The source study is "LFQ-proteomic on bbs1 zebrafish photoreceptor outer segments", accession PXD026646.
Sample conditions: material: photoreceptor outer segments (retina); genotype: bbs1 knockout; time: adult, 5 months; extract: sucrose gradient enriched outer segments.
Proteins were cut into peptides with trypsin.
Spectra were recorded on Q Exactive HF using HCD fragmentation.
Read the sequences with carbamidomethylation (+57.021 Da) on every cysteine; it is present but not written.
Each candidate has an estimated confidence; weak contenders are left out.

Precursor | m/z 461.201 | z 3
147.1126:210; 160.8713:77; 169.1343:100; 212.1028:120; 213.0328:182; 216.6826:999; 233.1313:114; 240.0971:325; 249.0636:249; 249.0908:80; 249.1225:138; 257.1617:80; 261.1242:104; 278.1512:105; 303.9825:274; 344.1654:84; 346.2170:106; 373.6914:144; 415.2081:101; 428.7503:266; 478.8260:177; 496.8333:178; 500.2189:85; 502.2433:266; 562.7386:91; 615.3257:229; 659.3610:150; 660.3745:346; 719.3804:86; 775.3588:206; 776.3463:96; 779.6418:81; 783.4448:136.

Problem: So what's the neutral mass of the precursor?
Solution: Take the m/z, subtract 1.00728, multiply what remains by 3, and you get 1380.581 Da.

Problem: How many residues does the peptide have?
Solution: The peptide has 11 residues.

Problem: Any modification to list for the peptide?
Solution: No reportable modification.

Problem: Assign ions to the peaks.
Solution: 147.1126 is y1+ +K, 278.1512 is y2+ +M, 415.2081 is y3+ +H, 502.2433 is y4+ +S, 615.3257 is y5+ +I, 775.3588 is y6+ +C, 562.7386 is y9++ +ADY, 261.1242 is y2-NH3+, 240.0971 is b2-H2O+

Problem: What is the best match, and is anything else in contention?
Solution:
  EQADYCISHMK | 99%

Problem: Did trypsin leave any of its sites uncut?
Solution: No, none.